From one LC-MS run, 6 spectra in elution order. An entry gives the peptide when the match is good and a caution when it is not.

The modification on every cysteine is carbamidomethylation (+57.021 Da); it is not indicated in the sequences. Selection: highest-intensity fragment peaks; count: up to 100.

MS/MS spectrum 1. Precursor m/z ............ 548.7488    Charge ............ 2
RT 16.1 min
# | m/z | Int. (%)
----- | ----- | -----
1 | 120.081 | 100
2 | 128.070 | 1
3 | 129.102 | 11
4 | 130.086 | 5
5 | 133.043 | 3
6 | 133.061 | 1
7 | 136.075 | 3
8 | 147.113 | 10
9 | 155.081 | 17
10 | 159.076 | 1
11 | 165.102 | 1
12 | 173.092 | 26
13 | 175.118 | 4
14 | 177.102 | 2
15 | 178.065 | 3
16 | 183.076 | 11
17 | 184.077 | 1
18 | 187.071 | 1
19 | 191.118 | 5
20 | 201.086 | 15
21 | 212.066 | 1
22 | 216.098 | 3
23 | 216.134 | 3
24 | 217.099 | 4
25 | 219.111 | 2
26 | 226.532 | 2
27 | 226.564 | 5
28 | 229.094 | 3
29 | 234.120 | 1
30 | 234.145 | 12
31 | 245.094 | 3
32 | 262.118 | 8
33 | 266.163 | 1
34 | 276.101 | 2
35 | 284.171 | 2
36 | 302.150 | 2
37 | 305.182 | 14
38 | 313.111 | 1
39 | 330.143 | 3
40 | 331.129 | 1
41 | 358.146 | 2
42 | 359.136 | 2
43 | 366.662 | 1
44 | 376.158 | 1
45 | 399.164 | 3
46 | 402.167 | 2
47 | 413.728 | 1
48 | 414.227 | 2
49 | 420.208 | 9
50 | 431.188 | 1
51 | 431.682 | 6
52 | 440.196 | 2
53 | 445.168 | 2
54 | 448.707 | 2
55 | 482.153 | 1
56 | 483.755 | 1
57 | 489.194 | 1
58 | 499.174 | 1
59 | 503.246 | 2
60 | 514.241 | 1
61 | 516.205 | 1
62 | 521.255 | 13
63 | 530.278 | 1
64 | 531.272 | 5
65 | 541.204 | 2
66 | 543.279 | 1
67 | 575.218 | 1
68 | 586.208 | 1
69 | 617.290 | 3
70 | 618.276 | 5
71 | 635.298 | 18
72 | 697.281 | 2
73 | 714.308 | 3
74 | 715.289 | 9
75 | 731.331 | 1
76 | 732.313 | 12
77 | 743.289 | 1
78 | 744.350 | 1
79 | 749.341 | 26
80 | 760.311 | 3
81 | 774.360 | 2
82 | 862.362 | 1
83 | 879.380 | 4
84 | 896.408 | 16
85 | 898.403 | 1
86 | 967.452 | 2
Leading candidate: EAFNNTDASK
Confidence in the match: confident
Assignments: Imm-F (120.08) | y7 (749.34) | a2 (173.09) | y6 (635.30) | y8 (896.41) | b2 (201.09) | y3 (305.18) | y5 (521.26) | y7-NH3 (732.31) | y2 (234.15) | b2-H2O (183.08) | y1-H2O (129.10) | y1 (147.11) | y4 (420.21) | int(FN) (262.12) | y1-NH3 (130.09) | int(AF-CO) (191.12) | y6-NH3 (618.28) | y8-NH3 (879.38) | y6-H2O (617.29) | int(NN) (229.09) | int(NT) (216.10) | y2-H2O (216.13) | b3-H2O (330.14) | y5-H2O (503.25) | y8(2+) (448.71) | b4-NH3 (445.17) | y8-NH3(2+) (440.20) | int(AF) (219.11) | y9 (967.45) | y7-H2O (731.33) | int(DA) (187.07) | int(AS) (159.08) | y7-NH3(2+) (366.66) | b2-H2O+i (184.08) | int(FNN) (376.16)

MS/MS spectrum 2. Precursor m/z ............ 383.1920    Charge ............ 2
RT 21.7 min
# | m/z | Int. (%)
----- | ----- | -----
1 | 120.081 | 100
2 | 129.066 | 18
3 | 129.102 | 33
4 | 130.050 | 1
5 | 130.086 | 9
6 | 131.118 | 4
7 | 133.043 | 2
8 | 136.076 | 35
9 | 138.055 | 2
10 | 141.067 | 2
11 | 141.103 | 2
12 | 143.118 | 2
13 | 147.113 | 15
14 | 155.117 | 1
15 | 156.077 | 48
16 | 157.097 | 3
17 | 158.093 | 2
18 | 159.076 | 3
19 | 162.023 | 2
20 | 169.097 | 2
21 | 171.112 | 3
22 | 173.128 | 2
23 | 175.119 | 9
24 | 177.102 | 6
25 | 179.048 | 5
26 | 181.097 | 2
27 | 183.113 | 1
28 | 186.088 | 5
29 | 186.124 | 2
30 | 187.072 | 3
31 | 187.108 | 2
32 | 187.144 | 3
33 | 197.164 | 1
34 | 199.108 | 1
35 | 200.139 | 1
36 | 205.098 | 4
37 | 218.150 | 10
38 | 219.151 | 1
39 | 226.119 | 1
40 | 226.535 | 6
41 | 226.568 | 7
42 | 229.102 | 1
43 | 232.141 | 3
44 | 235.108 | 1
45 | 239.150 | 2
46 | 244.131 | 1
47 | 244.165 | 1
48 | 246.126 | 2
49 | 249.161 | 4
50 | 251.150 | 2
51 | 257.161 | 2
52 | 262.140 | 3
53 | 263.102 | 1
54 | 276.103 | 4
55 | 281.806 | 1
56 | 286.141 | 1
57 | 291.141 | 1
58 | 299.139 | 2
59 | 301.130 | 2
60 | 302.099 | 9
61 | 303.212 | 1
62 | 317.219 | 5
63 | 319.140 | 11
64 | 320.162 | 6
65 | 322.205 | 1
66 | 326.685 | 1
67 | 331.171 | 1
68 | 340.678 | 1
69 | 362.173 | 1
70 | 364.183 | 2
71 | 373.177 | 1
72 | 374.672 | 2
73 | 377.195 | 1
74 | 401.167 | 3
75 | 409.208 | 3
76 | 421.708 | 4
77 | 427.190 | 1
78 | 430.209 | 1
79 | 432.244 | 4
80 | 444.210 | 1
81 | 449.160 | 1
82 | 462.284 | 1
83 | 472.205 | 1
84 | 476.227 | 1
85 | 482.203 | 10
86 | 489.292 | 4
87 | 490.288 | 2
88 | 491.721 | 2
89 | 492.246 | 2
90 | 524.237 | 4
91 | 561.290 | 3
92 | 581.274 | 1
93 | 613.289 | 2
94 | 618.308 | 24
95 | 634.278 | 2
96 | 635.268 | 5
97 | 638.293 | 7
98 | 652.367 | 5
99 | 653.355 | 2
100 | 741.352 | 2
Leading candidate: FGEDVAK
Confidence in the match: confident
Assignments: Imm-F (120.08) | y1-H2O (129.10) | y6 (618.31) | y1 (147.11) | y2 (218.15) | y1-NH3 (130.09) | int(GED) (302.10) | a2 (177.10) | y3 (317.22) | y4 (432.24) | b2 (205.10) | y5 (561.29) | int(GEDV) (401.17) | precursor-NH3(2+) (374.67) | y2-H2O (200.14) | b4 (449.16) | int(DVA) (286.14)

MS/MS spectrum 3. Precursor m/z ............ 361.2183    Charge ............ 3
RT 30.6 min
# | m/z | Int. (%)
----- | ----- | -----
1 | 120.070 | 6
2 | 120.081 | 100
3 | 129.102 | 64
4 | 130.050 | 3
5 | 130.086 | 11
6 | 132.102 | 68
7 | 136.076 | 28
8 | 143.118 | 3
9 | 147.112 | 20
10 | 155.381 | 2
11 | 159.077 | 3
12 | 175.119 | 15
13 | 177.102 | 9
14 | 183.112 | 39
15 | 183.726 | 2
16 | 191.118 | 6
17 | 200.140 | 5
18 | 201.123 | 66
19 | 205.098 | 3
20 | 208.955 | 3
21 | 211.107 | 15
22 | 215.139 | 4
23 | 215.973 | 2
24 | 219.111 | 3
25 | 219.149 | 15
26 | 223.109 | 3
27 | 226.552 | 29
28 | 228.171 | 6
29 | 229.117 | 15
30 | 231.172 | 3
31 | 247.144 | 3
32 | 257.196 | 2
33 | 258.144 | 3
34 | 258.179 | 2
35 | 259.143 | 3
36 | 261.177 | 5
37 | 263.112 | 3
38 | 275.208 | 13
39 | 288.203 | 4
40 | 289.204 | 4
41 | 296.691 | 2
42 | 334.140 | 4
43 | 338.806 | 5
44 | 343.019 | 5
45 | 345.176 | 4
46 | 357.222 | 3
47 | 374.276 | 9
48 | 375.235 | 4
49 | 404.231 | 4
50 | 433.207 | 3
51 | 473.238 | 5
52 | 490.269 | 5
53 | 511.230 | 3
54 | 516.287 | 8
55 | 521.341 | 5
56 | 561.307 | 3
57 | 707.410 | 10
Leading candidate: KFVDAFVKK
Confidence in the match: confident
Assignments: Imm-F (120.08) | y1-H2O (129.10) | y1 (147.11) | y2 (275.21) | y1-NH3 (130.09) | y6 (707.41) | y3 (374.28) | b4-NH3 (473.24) | y4(2+) (261.18) | y4 (521.34) | b4 (490.27) | int(DAF) (334.14) | b7(2+) (404.23) | b3 (375.24) | b5 (561.31) | int(FVDA) (433.21) | b3-H2O (357.22) | b2-NH3 (259.14) | y5(2+) (296.69) | y2-NH3 (258.18) | y2-H2O (257.20)

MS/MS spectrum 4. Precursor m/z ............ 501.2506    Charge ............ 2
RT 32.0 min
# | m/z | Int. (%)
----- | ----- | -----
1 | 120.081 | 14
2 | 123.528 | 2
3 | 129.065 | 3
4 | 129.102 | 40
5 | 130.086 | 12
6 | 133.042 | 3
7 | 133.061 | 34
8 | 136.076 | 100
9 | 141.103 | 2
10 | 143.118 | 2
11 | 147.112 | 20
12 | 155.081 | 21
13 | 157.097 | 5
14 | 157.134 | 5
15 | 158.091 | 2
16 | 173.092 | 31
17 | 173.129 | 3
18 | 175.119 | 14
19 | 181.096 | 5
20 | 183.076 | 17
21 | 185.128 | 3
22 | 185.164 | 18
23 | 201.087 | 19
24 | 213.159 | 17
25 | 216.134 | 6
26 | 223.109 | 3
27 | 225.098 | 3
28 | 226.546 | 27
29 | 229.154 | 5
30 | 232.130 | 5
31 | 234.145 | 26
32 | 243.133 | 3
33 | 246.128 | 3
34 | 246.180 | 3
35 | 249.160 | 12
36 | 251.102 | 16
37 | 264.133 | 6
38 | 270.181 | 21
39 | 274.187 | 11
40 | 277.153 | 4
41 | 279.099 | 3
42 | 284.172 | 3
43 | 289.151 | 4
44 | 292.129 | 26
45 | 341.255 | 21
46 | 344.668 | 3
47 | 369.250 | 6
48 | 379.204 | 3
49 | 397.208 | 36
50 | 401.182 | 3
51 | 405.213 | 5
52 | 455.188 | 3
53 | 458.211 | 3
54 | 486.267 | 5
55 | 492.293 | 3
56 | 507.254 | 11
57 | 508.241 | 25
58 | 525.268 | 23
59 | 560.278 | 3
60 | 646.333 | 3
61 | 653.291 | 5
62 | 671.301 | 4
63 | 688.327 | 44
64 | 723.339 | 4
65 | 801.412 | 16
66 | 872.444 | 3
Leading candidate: EALYQYSK
Confidence in the match: confident
Assignments: Imm-Y (136.08) | y5 (688.33) | y1-H2O (129.10) | y3 (397.21) | a2 (173.09) | y2 (234.15) | int(YQ) (292.13) | y4-NH3 (508.24) | y4 (525.27) | y1 (147.11) | b2 (201.09) | b2-H2O (183.08) | int(YS) (251.10) | y6 (801.41) | y1-NH3 (130.09) | int(LY-CO) (249.16) | y4-H2O (507.25) | int(YQ-CO) (264.13) | y2-H2O (216.13) | int(AL-CO) (157.13) | int(LYQ) (405.21) | y5-NH3 (671.30) | int(LY) (277.15) | y5(2+) (344.67) | y7 (872.44) | int(YS-CO) (223.11) | int(YQY) (455.19) | int(AL) (185.13)

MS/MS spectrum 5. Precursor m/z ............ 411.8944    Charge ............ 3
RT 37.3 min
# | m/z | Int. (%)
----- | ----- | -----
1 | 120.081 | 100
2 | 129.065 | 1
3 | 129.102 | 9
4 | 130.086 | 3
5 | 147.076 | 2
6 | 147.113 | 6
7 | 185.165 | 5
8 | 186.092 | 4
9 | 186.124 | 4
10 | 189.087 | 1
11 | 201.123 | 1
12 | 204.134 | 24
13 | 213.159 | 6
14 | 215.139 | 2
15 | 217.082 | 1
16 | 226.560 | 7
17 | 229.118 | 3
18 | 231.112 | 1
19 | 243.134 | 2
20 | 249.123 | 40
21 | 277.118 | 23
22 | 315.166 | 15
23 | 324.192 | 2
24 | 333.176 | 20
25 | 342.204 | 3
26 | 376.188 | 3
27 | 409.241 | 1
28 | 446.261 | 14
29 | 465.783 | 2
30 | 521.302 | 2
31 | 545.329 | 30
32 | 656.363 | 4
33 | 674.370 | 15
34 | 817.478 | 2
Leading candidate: SSELSDKLNIK
Confidence in the match: leaning
Close rivals: SSELSDKLNLK, doubtful
Mass alone cannot separate the I and L versions.
Assignments for the leading candidate: y1-H2O (129.10) | y1 (147.11) | y1-NH3 (130.09) | a2 (147.08) | y7 (817.48) | y8(2+) (465.78) | y9-H2O(2+) (521.30) | y7(2+) (409.24)

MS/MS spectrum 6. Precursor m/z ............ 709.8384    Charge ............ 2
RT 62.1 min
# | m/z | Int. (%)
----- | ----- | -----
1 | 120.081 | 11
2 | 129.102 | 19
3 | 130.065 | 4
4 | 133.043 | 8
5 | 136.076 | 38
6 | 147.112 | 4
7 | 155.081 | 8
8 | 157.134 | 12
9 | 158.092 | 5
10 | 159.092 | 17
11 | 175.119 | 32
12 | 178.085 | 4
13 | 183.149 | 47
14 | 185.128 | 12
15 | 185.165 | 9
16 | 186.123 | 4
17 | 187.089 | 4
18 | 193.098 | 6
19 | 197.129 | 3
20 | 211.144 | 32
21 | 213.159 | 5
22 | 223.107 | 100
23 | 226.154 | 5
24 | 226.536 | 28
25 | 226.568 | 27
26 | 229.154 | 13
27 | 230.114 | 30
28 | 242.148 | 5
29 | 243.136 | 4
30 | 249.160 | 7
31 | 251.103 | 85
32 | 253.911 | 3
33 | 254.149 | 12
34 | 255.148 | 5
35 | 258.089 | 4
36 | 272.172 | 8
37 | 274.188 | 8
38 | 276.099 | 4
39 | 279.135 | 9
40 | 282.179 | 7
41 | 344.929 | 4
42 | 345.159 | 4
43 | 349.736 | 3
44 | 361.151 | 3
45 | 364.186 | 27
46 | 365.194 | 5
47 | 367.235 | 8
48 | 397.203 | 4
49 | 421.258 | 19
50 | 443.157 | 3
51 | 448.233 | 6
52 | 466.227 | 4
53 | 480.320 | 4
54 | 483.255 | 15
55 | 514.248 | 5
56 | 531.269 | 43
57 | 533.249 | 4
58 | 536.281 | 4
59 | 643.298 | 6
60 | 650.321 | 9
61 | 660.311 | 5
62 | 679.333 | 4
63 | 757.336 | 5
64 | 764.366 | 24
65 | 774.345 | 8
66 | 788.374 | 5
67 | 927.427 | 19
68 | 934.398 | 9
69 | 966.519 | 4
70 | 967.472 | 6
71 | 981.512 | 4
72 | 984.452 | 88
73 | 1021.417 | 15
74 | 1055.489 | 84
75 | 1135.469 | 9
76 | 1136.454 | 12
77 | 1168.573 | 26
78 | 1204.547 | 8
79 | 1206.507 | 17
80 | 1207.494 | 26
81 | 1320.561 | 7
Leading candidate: SYLAGYNNDFVR
Confidence in the match: confident
Assignments: a2 (223.11) | y8 (984.45) | b2 (251.10) | y9 (1055.49) | Imm-Y (136.08) | y1 (175.12) | b3 (364.19) | y10 (1168.57) | y6 (764.37) | y3 (421.26) | y7 (927.43) | int(LA-CO) (157.13) | int(LA) (185.13) | Imm-F (120.08) | y5 (650.32) | y2 (274.19) | int(LAG) (242.15) | y1-NH3 (158.09) | y4 (536.28)

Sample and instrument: Sample: Fervidobacterium changbaicum. Experimental condition: strain: CBS-1; genome: CP026721. The digesting enzyme was trypsin. Instrument used: Orbitrap Exploris 480.